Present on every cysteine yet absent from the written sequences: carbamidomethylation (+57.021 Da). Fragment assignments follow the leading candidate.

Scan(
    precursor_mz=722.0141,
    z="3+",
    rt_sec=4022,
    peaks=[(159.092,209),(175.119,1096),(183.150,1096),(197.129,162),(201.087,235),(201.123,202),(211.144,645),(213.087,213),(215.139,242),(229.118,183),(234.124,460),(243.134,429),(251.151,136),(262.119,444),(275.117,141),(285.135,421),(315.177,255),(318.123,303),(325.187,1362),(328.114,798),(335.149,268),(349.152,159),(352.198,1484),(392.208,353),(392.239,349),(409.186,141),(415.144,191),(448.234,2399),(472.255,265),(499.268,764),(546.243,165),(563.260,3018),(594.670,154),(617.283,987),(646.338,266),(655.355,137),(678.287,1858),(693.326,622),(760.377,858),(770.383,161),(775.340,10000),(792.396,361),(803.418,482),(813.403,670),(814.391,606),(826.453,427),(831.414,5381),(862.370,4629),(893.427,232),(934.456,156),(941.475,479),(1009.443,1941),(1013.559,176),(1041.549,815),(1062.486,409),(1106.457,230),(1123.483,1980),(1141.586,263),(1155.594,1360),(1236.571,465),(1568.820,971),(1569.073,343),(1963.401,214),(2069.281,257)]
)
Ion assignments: 175.119 is y_1 | 335.149 is y_2 | 448.234 is y_3 | 563.260 is y_4 | 678.287 is y_5 | 775.340 is y_6 | 862.370 is y_7 | 1009.443 is y_8 | 1123.483 is y_9 | 1236.571 is y_10 | 215.139 is b_2 | 352.198 is b_3 | 499.268 is b_4 | 646.338 is b_5 | 760.377 is b_6 | 831.414 is b_7 | 1041.549 is b_9 | 1155.594 is b_10 | 318.123 is y_2-NH3 | 1106.457 is y_9-NH3 | 197.129 is b_2-H2O | 813.403 is b_7-H2O | 814.391 is b_7-NH3 | 803.418 is a_7 | 1013.559 is a_9 | 183.150 is internal-PL-CO | 201.123 is internal-DI-CO | 211.144 is internal-PL | 213.087 is internal-PD | 229.118 is internal-DI | 234.124 is internal-FN-CO | 251.151 is internal-LH | 262.119 is internal-FN | 285.135 is internal-HF | 325.187 is internal-PLN | 328.114 is internal-PDD | 349.152 is internal-NFS | 409.186 is internal-FFN | 415.144 is internal-SPDD | 472.255 is internal-PLNF | 546.243 is internal-HFFN
Candidates:
- TLHFFNAPLNFSPDDICR (99%)
Elemental formula: C98H142N26O28S; Precursor error: -0.1 ppm; Intensity explained: 86%; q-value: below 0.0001; Organism: Schistosoma mansoni; Neutral mass: 2163.020 Da; Order not shown by the fragments: T1-L2

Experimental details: Sample origin: Schistosoma mansoni. Recorded for this sample: material: esophageal fragment; time: adult, 45 days after mouse infection. Proteolytic enzyme: trypsin.